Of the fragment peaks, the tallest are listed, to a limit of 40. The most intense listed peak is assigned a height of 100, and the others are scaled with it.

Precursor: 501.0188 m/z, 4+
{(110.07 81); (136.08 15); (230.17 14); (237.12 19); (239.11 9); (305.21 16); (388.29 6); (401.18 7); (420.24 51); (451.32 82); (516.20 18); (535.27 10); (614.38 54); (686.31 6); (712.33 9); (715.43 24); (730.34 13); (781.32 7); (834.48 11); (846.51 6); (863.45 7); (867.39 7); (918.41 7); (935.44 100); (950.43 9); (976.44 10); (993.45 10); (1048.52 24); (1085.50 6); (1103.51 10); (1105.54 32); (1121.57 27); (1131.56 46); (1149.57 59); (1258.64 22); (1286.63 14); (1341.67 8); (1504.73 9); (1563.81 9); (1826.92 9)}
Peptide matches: {"(+304.21)-DDREDITHTYK(+304.21)": 0.99}
Calculated mass: 2000.0460 Da | Precursor error: +0.0 ppm | Intensity explained: 78% | Backbone bonds with an ion: 8 of 10 | Protein: Protein-glutamine gamma-glutamyltransferase 2 (Tgm2, P21981) | Species: Mus musculus | Neutral mass: 2000.046 Da | Order not shown by the fragments: R3-D5
Peak annotations: 451.32 -> y1; 614.38 -> y2; 715.43 -> y3; 420.24 -> b1; 535.27 -> b2; 935.44 -> b5; 1048.52 -> b6; 1149.57 -> b7; 1286.63 -> b8; 834.48 -> y4-H2O; 1563.81 -> y10-H2O; 918.41 -> b5-NH3; 1131.56 -> b7-H2O; 1121.57 -> a7; 1258.64 -> a8; 239.11 -> int. TH; 401.18 -> int. DRE; 516.20 -> int. DRED; 110.07 -> imm. H; 136.08 -> imm. Y; 305.21 -> intact tag

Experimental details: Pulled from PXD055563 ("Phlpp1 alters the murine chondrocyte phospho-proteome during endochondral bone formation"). Sampled organism(s): Mus musculus. Sample conditions: material: chondrocytes; extract: total protein (unenriched); fraction: 04. Digestion was done with trypsin. The data come from Orbitrap Fusion Lumos.